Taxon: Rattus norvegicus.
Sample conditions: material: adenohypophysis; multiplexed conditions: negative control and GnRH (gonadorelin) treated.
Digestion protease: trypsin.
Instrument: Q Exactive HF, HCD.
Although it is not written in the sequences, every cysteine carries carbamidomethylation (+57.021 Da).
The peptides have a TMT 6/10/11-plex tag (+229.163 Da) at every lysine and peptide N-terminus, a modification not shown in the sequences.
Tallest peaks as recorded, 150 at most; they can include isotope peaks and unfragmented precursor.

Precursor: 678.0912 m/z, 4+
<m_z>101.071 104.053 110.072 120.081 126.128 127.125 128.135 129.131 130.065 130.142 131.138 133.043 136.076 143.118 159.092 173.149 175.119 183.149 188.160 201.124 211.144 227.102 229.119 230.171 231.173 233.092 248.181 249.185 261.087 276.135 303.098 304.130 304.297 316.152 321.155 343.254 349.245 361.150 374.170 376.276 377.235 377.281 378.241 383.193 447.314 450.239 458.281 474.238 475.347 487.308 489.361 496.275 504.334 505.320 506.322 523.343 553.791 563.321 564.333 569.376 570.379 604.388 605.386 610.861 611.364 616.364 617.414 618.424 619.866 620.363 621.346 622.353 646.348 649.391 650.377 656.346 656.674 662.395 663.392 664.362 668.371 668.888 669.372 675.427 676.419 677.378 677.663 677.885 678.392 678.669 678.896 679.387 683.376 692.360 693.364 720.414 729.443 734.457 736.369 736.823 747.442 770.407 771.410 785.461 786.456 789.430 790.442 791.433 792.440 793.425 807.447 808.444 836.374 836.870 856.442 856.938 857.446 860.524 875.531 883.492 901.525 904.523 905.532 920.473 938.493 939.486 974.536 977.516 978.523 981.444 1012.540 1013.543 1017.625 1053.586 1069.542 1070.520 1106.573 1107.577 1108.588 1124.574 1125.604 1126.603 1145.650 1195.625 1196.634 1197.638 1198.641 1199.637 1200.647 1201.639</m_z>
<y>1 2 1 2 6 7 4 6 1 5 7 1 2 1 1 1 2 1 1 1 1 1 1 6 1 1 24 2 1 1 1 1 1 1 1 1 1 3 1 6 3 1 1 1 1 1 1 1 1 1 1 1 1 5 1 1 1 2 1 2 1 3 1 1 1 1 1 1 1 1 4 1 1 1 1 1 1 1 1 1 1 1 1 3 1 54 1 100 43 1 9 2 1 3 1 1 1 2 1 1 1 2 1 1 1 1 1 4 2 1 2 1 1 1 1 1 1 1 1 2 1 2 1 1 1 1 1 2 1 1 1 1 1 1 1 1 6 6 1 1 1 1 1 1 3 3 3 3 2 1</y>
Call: LDYVSMMCNEQAYSLAVEK (almost certain)
Formula: C112[13C]8H191N25[15N]2O37S3; Monoisotopic mass: 2708.3265 Da; Mass error: +3.4 ppm; Share of listed intensity explained: 19%; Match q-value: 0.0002
Assignments:
- reporter, 131.138
- reporter, 127.125
- tag ion, 230.171
- reporter, 129.131
- reporter, 126.128
- y1, 376.276
- reporter, 130.142
- y2, 505.320
- reporter, 128.135
- b3, 621.346
- y3, 604.388
- y4, 675.427
- Y immonium, 136.076
- b5, 807.447
- M immonium, 104.053
- b6, 938.493
- b4, 720.414
- b5-H2O, 789.430
- b1, 343.254
- y2 isotope, 506.322
- b3 isotope, 622.353
- b2, 458.281
- b7, 1069.542
- y1 isotope, 377.281
- y2-H2O, 487.308
- tag ion isotope, 231.173
- y6, 875.531
- b5 isotope, 808.444
- C(cam) immonium, 133.043
- b6-H2O, 920.473
- y3 isotope, 605.386
- Q immonium, 101.071